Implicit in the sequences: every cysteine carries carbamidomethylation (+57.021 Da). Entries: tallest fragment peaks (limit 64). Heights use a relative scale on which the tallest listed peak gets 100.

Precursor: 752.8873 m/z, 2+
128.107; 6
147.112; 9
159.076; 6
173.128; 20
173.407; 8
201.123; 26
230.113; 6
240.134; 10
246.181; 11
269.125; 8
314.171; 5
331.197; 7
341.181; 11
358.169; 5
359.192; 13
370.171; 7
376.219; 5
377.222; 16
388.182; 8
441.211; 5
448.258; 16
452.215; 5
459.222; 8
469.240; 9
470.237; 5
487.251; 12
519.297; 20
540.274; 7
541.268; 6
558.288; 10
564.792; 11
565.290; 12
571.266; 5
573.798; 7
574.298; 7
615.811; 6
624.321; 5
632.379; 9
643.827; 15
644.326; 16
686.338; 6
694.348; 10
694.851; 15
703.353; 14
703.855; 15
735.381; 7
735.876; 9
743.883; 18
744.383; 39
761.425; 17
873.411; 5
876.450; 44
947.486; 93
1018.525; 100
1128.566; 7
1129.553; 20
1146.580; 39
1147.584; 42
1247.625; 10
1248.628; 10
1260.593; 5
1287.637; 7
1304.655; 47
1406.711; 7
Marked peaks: 147.112 = y1; 159.076 = internal-TG; 173.128 = a2; 201.123 = b2; 230.113 = internal-TQ; 240.134 = b3-H2O; 246.181 = y2; 314.171 = internal-ELA; 331.197 = a4; 341.181 = b4-H2O; 359.192 = b4; 377.222 = y3; 388.182 = internal-TGTQ; 448.258 = y4; 469.240 = b5-H2O; 487.251 = b5; 519.297 = y5; 540.274 = b6-H2O; 541.268 = b6-NH3; 558.288 = b6; 564.792 = y11-H2O^2+; 565.290 = y11-NH3^2+; 573.798 = y11^2+; 574.298 = y11^2+ iso1; 615.811 = y12-NH3^2+; 624.321 = y12^2+; 632.379 = y6; 643.827 = y13-H2O^2+; 644.326 = y13-NH3^2+; 694.348 = y14-H2O^2+; 694.851 = y14-H2O^2+ iso1; 703.353 = y14^2+; 703.855 = y14^2+ iso1; 743.883 = precursor-H2O^2+; 744.383 = precursor-NH3^2+; 761.425 = y7; 876.450 = y8; 947.486 = y9; 1018.525 = y10; 1128.566 = b12; 1129.553 = y11-NH3; 1146.580 = y11; 1147.584 = y11 iso1; 1247.625 = y12; 1248.628 = y12 iso1; 1287.637 = y13-NH3; 1304.655 = y13
Proposed peptide: VTGTQAADELAAMVK - very high, 99%
Mods: none; Formula: C63H109N17O23S; Calculated mass: 1503.7603 Da; Intensity explained: 89%; Bond coverage: 14 of 14; Order not shown by the fragments: none

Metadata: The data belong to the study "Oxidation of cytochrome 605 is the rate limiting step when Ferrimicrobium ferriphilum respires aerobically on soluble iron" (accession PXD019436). The sample comes from Ferrimicrobium acidiphilum DSM 19497. Sample details: strain: DSM 19497; material: cells. The digestion used trypsin. The measurements used Orbitrap Fusion as the mass spectrometer and HCD for fragmentation.